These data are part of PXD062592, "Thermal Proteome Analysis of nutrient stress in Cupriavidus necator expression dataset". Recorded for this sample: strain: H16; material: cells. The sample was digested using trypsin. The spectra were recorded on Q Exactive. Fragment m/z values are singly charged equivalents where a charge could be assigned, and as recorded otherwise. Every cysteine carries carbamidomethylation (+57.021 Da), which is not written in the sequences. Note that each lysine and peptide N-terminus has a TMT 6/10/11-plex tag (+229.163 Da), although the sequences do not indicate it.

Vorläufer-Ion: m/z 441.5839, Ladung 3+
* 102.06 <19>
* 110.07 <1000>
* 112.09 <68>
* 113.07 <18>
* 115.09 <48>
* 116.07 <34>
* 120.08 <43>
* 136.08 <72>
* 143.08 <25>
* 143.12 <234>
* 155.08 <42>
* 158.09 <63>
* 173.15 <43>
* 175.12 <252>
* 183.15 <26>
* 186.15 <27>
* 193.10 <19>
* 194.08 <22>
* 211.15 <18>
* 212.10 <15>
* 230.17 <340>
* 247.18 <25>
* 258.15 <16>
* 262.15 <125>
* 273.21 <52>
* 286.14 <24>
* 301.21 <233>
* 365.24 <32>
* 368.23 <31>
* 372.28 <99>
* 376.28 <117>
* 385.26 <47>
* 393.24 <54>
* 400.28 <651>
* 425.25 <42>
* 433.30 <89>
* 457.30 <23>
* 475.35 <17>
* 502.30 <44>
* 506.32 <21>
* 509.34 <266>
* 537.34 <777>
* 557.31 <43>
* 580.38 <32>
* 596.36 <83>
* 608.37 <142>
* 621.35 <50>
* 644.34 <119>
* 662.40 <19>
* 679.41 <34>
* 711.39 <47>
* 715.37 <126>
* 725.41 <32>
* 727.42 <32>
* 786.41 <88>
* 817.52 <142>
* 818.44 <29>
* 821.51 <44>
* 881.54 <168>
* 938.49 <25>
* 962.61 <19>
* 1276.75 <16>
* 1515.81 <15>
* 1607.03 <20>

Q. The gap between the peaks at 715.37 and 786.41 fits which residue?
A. They sit 71.04 apart, and that matches alanine (A) (residue mass 71.04).

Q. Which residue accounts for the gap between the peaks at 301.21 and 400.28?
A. The interval measures 99.07 and matches valine (V), residue mass 99.07.

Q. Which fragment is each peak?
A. 175.12 (y1 +R), 385.26 (y3 +PL), 557.31 (y5 +DG), 644.34 (y6 +S), 715.37 (y7 +A), 786.41 (y8 +A), 301.21 (b1 +A), 400.28 (b2 +V), 537.34 (b3 +H), 608.37 (b4 +A), 679.41 (b5 +A), 938.49 (b8 +SDG), 158.09 (y1-NH3), 368.23 (y3-NH3), 425.25 (y4-NH3), 273.21 (a1), 372.28 (a2), 509.34 (a3), 580.38 (a4), 115.09 (AA-CO internal), 143.08 (AA internal), 155.08 (GP internal), 183.15 (PL-CO internal), 211.15 (PL internal), 110.07 (immonium H), 112.09 (immonium R-NH3), 230.17 (whole tag)

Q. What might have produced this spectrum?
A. AVHAASDGPLR (firm)

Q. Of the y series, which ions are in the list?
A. y1, y3, y5, y6, y7 and y8.

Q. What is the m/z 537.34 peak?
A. The peak at m/z 537.34 comes from b3, that is, the first 3 residues (AVH), charge 1+.

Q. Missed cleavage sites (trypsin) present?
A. Missed sites: 0.

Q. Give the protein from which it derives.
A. Thiamine monophosphate synthase (thiE, Q0KF30), residues 5 to 15.